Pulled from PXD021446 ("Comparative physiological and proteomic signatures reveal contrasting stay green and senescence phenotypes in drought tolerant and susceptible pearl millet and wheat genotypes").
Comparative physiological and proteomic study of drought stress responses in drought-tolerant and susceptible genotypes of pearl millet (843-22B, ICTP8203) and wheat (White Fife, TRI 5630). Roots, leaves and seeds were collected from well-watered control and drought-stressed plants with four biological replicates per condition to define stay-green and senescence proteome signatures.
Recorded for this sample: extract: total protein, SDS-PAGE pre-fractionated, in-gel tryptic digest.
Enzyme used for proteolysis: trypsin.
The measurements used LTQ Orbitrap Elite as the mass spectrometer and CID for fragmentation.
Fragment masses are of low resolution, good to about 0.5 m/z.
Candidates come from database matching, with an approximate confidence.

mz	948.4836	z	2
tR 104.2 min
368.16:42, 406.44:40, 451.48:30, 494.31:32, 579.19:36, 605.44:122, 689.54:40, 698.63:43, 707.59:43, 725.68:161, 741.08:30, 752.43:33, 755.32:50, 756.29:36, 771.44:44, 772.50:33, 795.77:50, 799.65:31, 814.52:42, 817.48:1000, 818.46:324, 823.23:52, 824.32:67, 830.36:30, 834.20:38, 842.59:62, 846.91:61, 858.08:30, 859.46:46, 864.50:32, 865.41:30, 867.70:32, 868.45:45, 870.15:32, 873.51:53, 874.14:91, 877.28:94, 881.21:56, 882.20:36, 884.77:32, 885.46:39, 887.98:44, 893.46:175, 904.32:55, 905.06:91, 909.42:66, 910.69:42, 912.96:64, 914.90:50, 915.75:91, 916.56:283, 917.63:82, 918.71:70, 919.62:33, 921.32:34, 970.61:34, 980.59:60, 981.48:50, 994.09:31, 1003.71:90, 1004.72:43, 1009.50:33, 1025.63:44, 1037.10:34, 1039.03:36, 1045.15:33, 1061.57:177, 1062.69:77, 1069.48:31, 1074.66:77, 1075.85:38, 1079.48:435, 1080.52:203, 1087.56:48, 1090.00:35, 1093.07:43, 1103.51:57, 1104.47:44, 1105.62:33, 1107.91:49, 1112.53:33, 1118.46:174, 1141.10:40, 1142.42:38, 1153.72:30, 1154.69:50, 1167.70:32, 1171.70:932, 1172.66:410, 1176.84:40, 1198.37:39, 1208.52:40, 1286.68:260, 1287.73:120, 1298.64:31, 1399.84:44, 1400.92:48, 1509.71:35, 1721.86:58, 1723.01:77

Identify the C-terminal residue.
Arginine, R.

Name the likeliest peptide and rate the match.
GFYELDPASVPDAFLVR, probability 99%

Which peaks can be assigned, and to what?
368.16 (b3) | 605.44 (y5) | 817.48 (y7) | 818.46 (y7 isotope) | 893.46 (b8) | 916.56 (y8) | 917.63 (y8 isotope) | 980.59 (b9) | 1003.71 (y9) | 1004.72 (y9 isotope) | 1061.57 (b10-H2O) | 1062.69 (b10-H2O isotope) | 1074.66 (y10) | 1075.85 (y10 isotope) | 1079.48 (b10) | 1080.52 (b10 isotope) | 1153.72 (y11-H2O) | 1154.69 (y11-NH3) | 1171.70 (y11) | 1172.66 (y11 isotope) | 1286.68 (y12) | 1287.73 (y12 isotope) | 1399.84 (y13) | 1400.92 (y13 isotope) | 1509.71 (b14) | 1721.86 (b16) | 1723.01 (b16 isotope)

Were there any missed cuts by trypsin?
No missed cleavages.

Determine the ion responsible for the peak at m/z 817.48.
m/z 817.48: y7, the last 7 residues (PDAFLVR), charge 1+.